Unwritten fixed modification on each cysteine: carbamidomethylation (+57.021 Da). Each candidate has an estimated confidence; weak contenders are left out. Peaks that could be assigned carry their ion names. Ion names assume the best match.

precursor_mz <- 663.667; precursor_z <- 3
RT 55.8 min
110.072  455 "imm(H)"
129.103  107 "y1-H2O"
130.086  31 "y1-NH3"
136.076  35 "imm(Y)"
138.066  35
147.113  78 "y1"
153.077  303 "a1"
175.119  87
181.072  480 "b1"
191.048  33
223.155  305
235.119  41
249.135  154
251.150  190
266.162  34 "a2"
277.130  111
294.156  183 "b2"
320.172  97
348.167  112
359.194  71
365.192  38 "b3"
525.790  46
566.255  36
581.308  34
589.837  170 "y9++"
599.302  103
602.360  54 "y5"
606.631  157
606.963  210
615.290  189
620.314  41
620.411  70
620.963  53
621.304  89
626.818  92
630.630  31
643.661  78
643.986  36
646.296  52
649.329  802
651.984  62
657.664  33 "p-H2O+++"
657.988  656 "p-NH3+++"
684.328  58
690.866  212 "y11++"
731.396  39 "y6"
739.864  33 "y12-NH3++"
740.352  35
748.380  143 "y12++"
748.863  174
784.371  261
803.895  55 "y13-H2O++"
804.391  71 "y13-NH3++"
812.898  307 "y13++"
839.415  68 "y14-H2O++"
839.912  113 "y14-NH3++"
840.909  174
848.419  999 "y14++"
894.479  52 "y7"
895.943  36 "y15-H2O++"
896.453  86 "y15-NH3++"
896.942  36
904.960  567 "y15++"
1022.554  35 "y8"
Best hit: (carb)-HIAEDSDRKYEEVARK
Certainty: very high, 99%
Other contenders: none close
Molecular formula: C83H133N27O30 | Monoisotopic mass: 1987.9712 Da | Matched intensity: 57% | Backbone bonds with an ion: 11 of 15 | Source protein: Tropomyosin beta chain (TPM2, P07951) | Residues: 153-168 | Precursor neutral mass: 1987.979 Da

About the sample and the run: This sample is of Homo sapiens origin. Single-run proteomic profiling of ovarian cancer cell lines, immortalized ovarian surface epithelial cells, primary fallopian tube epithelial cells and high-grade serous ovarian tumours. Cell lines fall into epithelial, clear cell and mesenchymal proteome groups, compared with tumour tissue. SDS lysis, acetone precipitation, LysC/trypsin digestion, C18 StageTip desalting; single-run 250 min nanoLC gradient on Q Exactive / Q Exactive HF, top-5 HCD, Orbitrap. Sample details: material: cell line; strain: KURAMOCHI. Digestion of the proteins employed trypsin. Fragmentation | HCD.